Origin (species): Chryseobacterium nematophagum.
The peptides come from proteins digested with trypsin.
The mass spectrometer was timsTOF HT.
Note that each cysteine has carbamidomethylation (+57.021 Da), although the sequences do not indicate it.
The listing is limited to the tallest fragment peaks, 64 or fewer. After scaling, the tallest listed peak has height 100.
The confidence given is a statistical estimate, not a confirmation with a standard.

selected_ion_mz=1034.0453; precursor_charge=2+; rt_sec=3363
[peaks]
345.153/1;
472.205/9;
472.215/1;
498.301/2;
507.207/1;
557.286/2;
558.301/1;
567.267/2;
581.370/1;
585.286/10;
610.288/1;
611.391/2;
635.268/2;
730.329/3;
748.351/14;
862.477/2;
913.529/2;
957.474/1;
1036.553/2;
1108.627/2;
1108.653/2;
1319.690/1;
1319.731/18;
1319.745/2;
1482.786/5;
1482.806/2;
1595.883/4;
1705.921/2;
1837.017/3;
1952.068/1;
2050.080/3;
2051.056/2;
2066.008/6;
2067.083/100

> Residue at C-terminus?
Lysine (K).

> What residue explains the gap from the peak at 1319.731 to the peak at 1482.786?
Here the gap is 163.055, a match for tyrosine (Y) with its residue mass of 163.063.

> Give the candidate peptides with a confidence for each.
DDIQLYPNPVSDVLHITK, 99%

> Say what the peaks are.
2067.083: parent | 1319.731: y12 | 748.351: b6 | 585.286: b5 | 472.205: b4 | 1482.786: y13 | 1595.883: y14 | 730.329: b6-H2O | 1837.017: y16 | 1108.627: y10 | 567.267: b5-H2O | 611.391: y5 | 862.477: y15^2 | 1705.921: y15-H2O | 498.301: y4 | 1952.068: y17

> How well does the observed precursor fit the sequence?
A theoretical m/z of 1034.0415 puts the error at +3.7 ppm.

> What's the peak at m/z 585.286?
m/z 585.286 is due to b5, that is, the first 5 residues (DDIQL), charge 1+.

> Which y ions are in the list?
y4, y5, y10, y12, y13, y14, y15, y16 and y17.